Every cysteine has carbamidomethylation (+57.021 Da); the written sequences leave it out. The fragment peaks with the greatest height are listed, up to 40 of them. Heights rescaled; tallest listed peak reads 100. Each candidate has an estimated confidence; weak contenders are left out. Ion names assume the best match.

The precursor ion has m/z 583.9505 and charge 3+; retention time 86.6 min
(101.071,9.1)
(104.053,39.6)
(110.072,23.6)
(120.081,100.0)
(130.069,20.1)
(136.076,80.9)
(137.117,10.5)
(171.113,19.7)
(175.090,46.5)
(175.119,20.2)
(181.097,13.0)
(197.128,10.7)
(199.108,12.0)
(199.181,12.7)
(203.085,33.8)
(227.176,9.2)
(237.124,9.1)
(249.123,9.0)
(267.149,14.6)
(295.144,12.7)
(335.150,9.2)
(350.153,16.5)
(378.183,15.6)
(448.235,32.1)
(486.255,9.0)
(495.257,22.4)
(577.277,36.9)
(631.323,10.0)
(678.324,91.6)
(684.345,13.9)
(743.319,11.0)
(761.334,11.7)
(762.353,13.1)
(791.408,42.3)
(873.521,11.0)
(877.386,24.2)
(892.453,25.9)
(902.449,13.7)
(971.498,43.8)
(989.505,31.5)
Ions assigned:
| m/z | ion |
|---|---|
| 175.119 | y1 +R |
| 335.150 | y2 +C |
| 448.235 | y3 +I |
| 577.277 | y4 +E |
| 678.324 | y5 +T |
| 791.408 | y6 +L |
| 892.453 | y7 +T |
| 989.505 | y8 +P |
| 495.257 | y8++ |
| 203.085 | b2 +MA |
| 350.153 | b3 +F |
| 761.334 | b6 +FTY |
| 971.498 | y8-H2O |
| 486.255 | y8-H2O++ |
| 743.319 | b6-H2O |
| 175.090 | a2 |
| 171.113 | internal PT-CO |
| 181.097 | internal PT-H2O |
| 199.108 | internal PT |
| 249.123 | internal FT |
| 267.149 | internal FF-CO |
| 295.144 | internal FF |
| 104.053 | imm. M |
| 120.081 | imm. F |
| 136.076 | imm. Y |
Sequence: MAFFTYPTLTEICR
Conf.: 99%
Mods: only the fixed ones
Molecular formula: C80H120N18O22S2
Mass error: +1.8 ppm
Protein: Importin-11 (IPO11, Q9UI26)
Position in protein: 354-367
Measured neutral mass: 1748.830 Da
Order taken from the database: M1-A2, F4-Y6

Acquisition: Species of origin: Homo sapiens. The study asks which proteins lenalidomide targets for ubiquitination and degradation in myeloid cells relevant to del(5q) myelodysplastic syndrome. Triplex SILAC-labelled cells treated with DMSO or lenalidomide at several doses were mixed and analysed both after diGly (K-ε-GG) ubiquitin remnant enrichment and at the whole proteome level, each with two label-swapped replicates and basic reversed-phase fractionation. Recorded for this sample: extract: whole proteome; method: triplex SILAC (light/medium/heavy), basic reversed-phase fractionation, Q Exactive; silac mix: light lenalidomide 1 uM, medium lenalidomide 10 uM, heavy DMSO; fraction: 04. Digest: trypsin. Which fragmentation method? HCD.